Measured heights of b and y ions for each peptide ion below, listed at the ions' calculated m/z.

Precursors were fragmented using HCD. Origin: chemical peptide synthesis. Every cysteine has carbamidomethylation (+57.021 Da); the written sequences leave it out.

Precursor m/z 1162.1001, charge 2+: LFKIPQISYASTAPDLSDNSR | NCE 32
(502.34 100) "b4"
(1821.86 91) "y17"
(1483.67 35) "y14"
(903.42 34) "y8"
(691.34 33) "y6"
(389.25 32) "b3"
(376.19 29) "y3"
(1233.57 18) "y12"
(261.16 15) "b2"
(1396.63 13) "y13"
(911.43 11) "y17 2+"
(974.45 11) "y9"
(1596.75 10) "y15"
(1075.50 9) "y10"
(175.12 9) "y1"
(727.45 6) "b6"
(578.25 6) "y5"
(491.22 4) "y4"
(1934.95 4) "y18"
(1090.63 4) "b9"
(967.98 4) "y18 2+"
(840.53 4) "b7"
(1032.02 4) "y19 2+"

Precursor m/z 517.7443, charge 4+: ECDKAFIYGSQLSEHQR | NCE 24
(602.79 100) "y10 2+"
(521.26 75) "y9 2+"
(402.20 22) "y10 3+"
(659.33 13) "y11 2+"
(492.75 10) "y8 2+"
(751.31 8) "b6"
(656.31 7) "y5"
(593.63 7) "y15 3+"
(440.24 6) "y3"
(864.39 5) "b7"
(439.89 4) "y11 3+"
(769.40 4) "y6"
(512.59 3) "y13 3+"
(385.20 3) "y6 2+"
(432.70 2) "b7 2+"
(646.98 2) "y16 3+"
(569.28 2) "y4"
(303.18 2) "y2"
(449.23 2) "y7 2+"
(555.29 2) "y14 3+"
(175.12 2) "y1"
(732.87 2) "y12 2+"
(376.16 1) "b6 2+"
(347.84 1) "y9 3+"
(650.29 1) "b11 2+"

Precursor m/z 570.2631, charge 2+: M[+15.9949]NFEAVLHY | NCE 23
(731.37 100) "y6"
(878.44 97) "y7"
(262.09 94) "b2"
(602.33 81) "y5"
(409.15 57) "b3"
(319.14 51) "y2"
(479.73 47) "b8 2+"
(432.22 46) "y3"
(531.29 44) "y4"
(992.48 23) "y8"
(609.23 15) "b5"
(182.08 13) "y1"
(708.30 12) "b6"
(538.20 12) "b4"
(821.39 9) "b7"
(439.72 6) "y7 2+"
(958.45 4) "b8"

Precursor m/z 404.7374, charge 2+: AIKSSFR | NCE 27
(624.35 100) "y5"
(496.25 96) "y4"
(312.68 70) "y5 2+"
(175.12 23) "y1"
(369.22 21) "y6 2+"
(185.13 16) "b2"
(409.22 12) "y3"

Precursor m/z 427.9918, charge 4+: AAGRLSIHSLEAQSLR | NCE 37
(375.24 100) "y3"
(447.25 76) "b9 2+"
(175.12 67) "y1"
(403.74 55) "b8 2+"
(669.40 53) "b7"
(288.20 23) "y2"
(503.29 19) "y4"
(568.31 19) "b11 2+"
(556.32 13) "b6"
(503.79 12) "b10 2+"
(806.46 12) "b8"
(574.33 9) "y5"
(143.08 8) "b2"
(703.37 7) "y6"
(356.20 5) "b4"
(903.49 5) "y8"
(603.83 4) "b12 2+"
(893.50 4) "b9"
(816.46 3) "y7"
(200.10 3) "b3"
(385.22 2) "y10 3+"
(188.12 2) "y3 2+"
(298.50 1) "b9 3+"
(577.32 1) "y10 2+"

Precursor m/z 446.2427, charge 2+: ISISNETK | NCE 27
(778.39 100) "y7"
(691.36 64) "y6"
(578.28 36) "y5"
(201.12 28) "b2"
(147.11 13) "y1"
(491.25 6) "y4"
(248.16 5) "y2"
(346.18 3) "y6 2+"
(377.20 1) "y3"

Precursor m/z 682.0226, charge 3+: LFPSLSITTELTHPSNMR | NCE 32
(604.29 100) "y5"
(892.45 90) "y16 2+"
(643.81 81) "y11 2+"
(743.87 71) "y13 2+"
(843.93 53) "y15 2+"
(800.41 37) "y14 2+"
(842.39 35) "y7"
(261.16 32) "b2"
(1286.62 30) "y11"
(741.35 27) "y6"
(1185.57 22) "y10"
(700.35 20) "y12 2+"
(960.54 19) "b9"
(175.12 17) "y1"

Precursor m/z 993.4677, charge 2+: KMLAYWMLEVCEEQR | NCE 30
(1193.53 100) "y9"
(1379.61 100) "y10"
(949.40 55) "y7"
(1542.67 50) "y11"
(1062.49 49) "y8"
(1613.71 16) "y12"
(793.41 16) "b6"
(721.29 15) "y5"
(820.36 14) "y6"
(924.45 13) "b7"
(303.18 12) "y2"
(1166.57 11) "b9"
(607.33 11) "b5"
(1037.53 10) "b8"
(432.22 9) "y3"
(373.23 9) "b3"
(444.26 8) "b4"

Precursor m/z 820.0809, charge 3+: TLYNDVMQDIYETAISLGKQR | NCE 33
(1265.68 100) "y11"
(215.14 92) "b2"
(688.41 80) "y6"
(973.58 68) "y9"
(1102.62 56) "y10"
(801.49 54) "y7"
(872.53 43) "y8"
(488.29 42) "y4"
(175.12 36) "y1"
(1493.80 33) "y13"
(1378.77 28) "y12"
(811.43 28) "y14 2+"
(876.95 26) "y15 2+"
(601.38 24) "y5"
(926.49 15) "y16 2+"
(747.40 14) "y13 2+"
(303.18 13) "y2"
(689.89 11) "y12 2+"
(633.35 10) "y11 2+"
(607.27 9) "b5"
(378.20 8) "b3"
(216.14 8) "y3 2+"
(984.00 7) "y17 2+"
(1041.02 7) "y18 2+"
(1752.89 7) "y15"
(344.71 7) "y6 2+"
(431.27 6) "y3"

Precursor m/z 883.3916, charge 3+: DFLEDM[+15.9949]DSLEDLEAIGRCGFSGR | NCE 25
(883.93 100) "y16 2+"
(1136.99 69) "y20 2+"
(1072.47 62) "y19 2+"
(263.10 45) "b2"
(376.19 22) "b3"
(941.44 18) "y17 2+"
(1193.54 17) "y21 2+"
(783.87 11) "y14 2+"
(840.41 9) "y15 2+"
(1014.96 8) "y18 2+"
(505.23 6) "b4"
(719.35 4) "y13 2+"
(1091.97 4) "b19 2+"